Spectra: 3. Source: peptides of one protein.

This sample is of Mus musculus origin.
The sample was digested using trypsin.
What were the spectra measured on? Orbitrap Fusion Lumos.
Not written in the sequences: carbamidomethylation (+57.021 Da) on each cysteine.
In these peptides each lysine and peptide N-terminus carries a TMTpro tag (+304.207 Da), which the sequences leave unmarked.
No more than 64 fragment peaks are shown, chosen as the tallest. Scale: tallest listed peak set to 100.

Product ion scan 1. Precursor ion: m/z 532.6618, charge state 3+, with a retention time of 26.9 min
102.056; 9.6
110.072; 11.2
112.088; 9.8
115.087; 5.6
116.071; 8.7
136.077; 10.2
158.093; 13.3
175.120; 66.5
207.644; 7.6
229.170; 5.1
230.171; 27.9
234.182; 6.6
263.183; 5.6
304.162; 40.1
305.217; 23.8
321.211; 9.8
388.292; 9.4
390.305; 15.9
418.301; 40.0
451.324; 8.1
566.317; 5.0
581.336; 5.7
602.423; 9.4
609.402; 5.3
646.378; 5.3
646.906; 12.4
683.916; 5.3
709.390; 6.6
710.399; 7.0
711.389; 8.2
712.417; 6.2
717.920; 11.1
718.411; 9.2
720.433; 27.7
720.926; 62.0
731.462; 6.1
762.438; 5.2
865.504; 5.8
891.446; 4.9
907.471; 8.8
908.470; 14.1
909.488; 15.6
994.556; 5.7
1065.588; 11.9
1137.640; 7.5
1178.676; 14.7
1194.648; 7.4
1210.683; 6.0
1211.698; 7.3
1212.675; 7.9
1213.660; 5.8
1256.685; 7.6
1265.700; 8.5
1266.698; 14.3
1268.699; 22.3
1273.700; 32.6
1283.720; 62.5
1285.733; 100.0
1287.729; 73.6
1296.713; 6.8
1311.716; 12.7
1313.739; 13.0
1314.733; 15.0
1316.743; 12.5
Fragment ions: 175.120 y1, 304.162 y2, 418.301 b1, 305.217 tag ion, 390.305 a1, 1178.676 y7, 158.093 y1-NH3, 646.906 b6(2+), 1065.588 y6, 112.088 immonium R-NH3, 102.056 immonium E, 602.423 b3, 731.462 b4, 865.504 y4, 994.556 y5, 581.336 y7-NH3(2+), 762.438 internal AEKE
Candidates:
#1 IIAEKEER: 0.99

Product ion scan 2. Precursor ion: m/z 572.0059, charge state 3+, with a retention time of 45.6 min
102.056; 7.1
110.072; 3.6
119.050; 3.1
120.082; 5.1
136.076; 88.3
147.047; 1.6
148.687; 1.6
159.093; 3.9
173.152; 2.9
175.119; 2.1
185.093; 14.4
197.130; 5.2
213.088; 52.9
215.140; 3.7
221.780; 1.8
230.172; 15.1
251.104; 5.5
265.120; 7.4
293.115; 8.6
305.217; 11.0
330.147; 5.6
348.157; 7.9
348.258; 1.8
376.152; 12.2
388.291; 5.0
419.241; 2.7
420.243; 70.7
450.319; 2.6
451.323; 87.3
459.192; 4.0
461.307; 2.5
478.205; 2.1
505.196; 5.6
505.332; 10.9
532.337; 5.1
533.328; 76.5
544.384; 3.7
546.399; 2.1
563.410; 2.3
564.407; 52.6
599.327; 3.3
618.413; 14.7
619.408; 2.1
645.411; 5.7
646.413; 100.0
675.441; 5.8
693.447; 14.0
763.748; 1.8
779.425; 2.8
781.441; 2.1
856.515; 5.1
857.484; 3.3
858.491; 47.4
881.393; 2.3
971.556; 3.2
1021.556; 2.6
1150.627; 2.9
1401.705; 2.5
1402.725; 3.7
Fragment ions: 646.413 b3, 136.076 immonium Y, 451.323 y1, 533.328 b2, 420.243 b1, 213.088 internal PD, 564.407 y2, 858.491 b5, 618.413 a3, 185.093 internal PD-CO, 693.447 y3, 376.152 internal PDY, 305.217 tag ion, 505.332 a2, 293.115 internal YE, 265.120 internal YE-CO, 102.056 immonium E, 675.441 y3-H2O, 505.196 internal PDYE, 856.515 y4, 1021.556 b6, 546.399 y2-H2O
Candidates:
#1 DILPDYELK: 0.99

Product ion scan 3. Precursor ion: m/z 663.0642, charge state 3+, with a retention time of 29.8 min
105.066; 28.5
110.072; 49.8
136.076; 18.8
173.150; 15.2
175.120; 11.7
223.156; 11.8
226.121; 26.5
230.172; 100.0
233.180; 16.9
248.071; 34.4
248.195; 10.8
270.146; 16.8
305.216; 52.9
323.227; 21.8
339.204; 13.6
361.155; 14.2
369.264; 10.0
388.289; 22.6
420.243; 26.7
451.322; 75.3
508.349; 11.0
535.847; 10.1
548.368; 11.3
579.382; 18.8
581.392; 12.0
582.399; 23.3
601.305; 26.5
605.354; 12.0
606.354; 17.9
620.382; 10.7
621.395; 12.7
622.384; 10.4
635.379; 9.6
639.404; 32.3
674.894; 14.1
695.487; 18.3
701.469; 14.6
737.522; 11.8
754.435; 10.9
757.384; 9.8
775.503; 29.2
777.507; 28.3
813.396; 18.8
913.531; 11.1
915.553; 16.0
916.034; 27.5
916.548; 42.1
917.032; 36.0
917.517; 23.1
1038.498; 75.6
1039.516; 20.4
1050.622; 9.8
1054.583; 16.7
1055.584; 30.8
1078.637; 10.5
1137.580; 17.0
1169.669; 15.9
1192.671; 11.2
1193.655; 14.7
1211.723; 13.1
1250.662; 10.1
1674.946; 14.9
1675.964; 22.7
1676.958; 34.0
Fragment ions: 451.322 y1, 305.216 tag ion, 639.404 y3, 136.076 immonium Y, 1137.580 y7, 674.894 b6(2+), 621.395 y3-H2O, 737.522 b1, 754.435 y4, 622.384 y3-NH3, 1250.662 y8, 535.847 b4(2+), 369.264 b1(2+)
Candidates:
#1 KIGYYDSTK: 0.99

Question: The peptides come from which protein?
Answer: Gamma-aminobutyric acid type B receptor subunit 1 (Gabbr1, Q9WV18).

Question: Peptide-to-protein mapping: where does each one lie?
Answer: DILPDYELK (203-211), KIGYYDSTK (548-556), IIAEKEER (900-907).

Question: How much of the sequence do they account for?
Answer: 3% (26 of 960 residues).